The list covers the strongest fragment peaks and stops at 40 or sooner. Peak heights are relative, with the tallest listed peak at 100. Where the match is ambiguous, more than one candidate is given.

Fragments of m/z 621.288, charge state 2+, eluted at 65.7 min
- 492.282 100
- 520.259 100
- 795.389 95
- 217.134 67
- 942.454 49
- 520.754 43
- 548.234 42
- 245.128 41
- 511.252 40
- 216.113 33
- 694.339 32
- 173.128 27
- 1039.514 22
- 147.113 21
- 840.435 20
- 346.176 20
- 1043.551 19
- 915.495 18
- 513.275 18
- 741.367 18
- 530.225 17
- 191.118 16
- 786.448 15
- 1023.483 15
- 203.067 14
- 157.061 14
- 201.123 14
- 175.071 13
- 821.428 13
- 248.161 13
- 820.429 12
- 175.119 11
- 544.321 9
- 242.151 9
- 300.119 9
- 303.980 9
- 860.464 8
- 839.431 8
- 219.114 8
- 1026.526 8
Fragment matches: 147.11 (y1), 175.07 (a2), 203.07 (b2), 217.13 (PF-CO internal), 245.13 (PF internal), 248.16 (y2), 300.12 (b3), 346.18 (PFT internal), 492.28 (y4), 511.25 (y9-H2O^2), 520.26 (y9^2), 530.23 (b5-H2O), 548.23 (b5), 694.34 (y6), 795.39 (y7), 942.45 (y8), 1039.51 (y9)
Possible peptides: {"SDPFTSDPFTK": 0.99}
Mods: none
Backbone bonds with an ion: 7 of 10
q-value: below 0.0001
Species: Bos taurus

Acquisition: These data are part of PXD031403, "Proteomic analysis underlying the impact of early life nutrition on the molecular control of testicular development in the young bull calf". Material from Bos taurus was analysed. Sample details: material: testes parenchyma. Enzyme used for proteolysis: trypsin. Instrument: Q Exactive, HCD.